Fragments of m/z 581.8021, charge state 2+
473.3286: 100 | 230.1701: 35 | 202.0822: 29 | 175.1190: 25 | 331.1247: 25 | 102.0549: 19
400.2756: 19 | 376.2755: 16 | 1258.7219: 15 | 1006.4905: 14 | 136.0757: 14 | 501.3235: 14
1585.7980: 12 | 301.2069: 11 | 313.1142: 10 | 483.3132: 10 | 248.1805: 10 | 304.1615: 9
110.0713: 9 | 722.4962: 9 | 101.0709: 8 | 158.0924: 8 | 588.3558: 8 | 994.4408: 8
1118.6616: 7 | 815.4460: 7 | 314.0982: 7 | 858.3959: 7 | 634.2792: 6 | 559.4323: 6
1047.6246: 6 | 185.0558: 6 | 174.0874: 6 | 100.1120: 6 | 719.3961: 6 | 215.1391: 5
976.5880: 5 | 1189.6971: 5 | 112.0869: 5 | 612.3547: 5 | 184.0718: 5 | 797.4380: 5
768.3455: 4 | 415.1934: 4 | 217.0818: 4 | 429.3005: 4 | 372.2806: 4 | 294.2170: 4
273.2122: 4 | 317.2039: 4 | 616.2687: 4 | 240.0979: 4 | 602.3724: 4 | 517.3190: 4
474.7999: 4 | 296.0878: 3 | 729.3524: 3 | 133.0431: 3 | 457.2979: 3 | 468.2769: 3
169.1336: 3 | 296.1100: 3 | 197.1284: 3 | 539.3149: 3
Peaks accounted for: E immonium 102.0549; a2 174.0874; b2-H2O 184.0718; b2-NH3 185.0558; b2 202.0822; intact tag 230.1701; b3-H2O 313.1142; b3-NH3 314.0982; b3 331.1247; y1 376.2755; y2 473.3286; y3 588.3558; y4 719.3961; y5-NH3 815.4460
Suggested sequence: NSELMDPK(tmt)
ID confidence: confident, 99%
Next best: n/a
Modifications: a TMT 6/10/11-plex tag on K8
Formula: C46[13C]4H84N11[15N]O17S
Calculated monoisotopic mass: 1161.5903 Da
Precursor error: -0.5 ppm
Matched intensity: 45%
Bonds covered: 6 of 7
Taxon: Homo sapiens
Measured neutral mass: 1161.590 Da
Order not fixed by the main ion series: N1-S2

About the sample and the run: Biological source: Homo sapiens. Experimental condition: material: esophageal biopsy; multiplexed: Barrett's esophagus, paired adjacent normal and non-Barrett's control biopsies. Proteolysis was carried out with trypsin. Analysis was carried out on Q Exactive HF-X. Fragment peaks have been charge-reduced to 1+ wherever their charge could be determined.